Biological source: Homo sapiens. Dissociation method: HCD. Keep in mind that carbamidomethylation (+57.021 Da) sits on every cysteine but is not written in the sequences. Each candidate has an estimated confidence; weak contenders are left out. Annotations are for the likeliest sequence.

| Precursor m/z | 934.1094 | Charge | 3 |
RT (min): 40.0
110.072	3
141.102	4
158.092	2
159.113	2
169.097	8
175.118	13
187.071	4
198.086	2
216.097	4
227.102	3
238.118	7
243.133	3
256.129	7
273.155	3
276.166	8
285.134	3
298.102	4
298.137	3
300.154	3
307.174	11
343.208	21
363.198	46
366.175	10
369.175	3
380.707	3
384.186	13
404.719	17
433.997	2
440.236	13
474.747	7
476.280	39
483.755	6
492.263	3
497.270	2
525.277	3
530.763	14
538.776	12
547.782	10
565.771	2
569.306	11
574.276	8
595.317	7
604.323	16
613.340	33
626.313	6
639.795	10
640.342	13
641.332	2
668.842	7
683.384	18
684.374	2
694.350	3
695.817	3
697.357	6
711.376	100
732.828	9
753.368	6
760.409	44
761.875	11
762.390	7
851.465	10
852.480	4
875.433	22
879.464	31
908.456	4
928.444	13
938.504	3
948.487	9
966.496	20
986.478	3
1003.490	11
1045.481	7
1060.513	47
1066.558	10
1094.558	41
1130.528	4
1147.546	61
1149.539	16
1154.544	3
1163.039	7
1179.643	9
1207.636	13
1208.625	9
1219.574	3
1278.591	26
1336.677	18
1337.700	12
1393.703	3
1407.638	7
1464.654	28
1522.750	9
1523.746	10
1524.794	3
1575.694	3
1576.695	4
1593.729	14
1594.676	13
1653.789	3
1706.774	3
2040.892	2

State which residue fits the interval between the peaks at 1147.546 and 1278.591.
The two peaks differ by 131.045; this matches methionine (M), residue mass 131.040.

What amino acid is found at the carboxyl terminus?
The residue is arginine (R).

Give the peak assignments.
y1 +R 175.118, y2 +T 276.166, y3 +S 363.198, y4 +L 476.280, y5 +H 613.340, y5^2+ 307.174, y6 +F 760.409, y6^2+ 380.707, y7 +D 875.433, y8 +Q 1003.490, y9 +G 1060.513, y9^2+ 530.763, y10 +S 1147.546, y10^2+ 574.276, y11 +M 1278.591, y11^2+ 639.795, y12 +E 1407.638, y13 +G 1464.654, y13^2+ 732.828, y15 +LE 1706.774, y19^2+ 1045.481, b3 +SVR 343.208, b5 +PE 569.306, b6 +A 640.342, b7 +A 711.376, b8^2+ +P 404.719, b9 +A 879.464, b9^2+ 440.236, b10 +S 966.496, b10^2+ 483.755, b11 +Q 1094.558, b11^2+ 547.782, b12 +L 1207.636, b12^2+ 604.323, b13 +E 1336.677, b13^2+ 668.842, b14 +G 1393.703, b14^2+ 697.357, b15 +E 1522.750, b15^2+ 761.875, b16 +M 1653.789, b22^2+ 1163.039, b23^2+ +L 1219.574, y1-NH3 158.092, y8-NH3 986.478, y10-NH3 1130.528, y10-NH3^2+ 565.771, y14-H2O 1575.694, b2-H2O 169.097, b7-NH3 694.350, b10-H2O 948.487, b10-H2O^2+ 474.747, b11-H2O^2+ 538.776, b12-H2O^2+ 595.317, b15-NH3^2+ 753.368, a2 159.113, a7 683.384, a9 851.465, a10 938.504, a11 1066.558, a12 1179.643, parent-NH3^3+ 928.444, EG internal 187.071, SQ-H2O internal 198.086, SQ internal 216.097, PE internal 227.102, PAS-H2O internal 238.118, LE internal 243.133, PAS internal 256.129, FH internal 285.134, PEA internal 298.137, LEG internal 300.154, PEAA internal 369.175, PASQ internal 384.186, PASQL internal 497.270, PASQLE internal 626.313, H immonium 110.072, b15 M+1 1523.746, y14-H2O M+1 1576.695

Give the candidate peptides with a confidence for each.
SVRPEAAPASQLEGEMSGQDFHLSTR (confidence 0.99)

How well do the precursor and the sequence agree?
The theoretical value, m/z 934.1155, yields a relative error of -6.5 ppm.

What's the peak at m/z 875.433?
m/z 875.433 corresponds to y7, i.e. the last 7 residues (DFHLSTR), charge 1+.

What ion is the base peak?
For m/z 711.376, the assignment is b7: the first 7 residues (SVRPEAA), charge 1+.

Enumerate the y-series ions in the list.
y1, y2, y3, y4, y5, y6, y7, y8, y9, y10, y11, y12, y13, y15 and y19.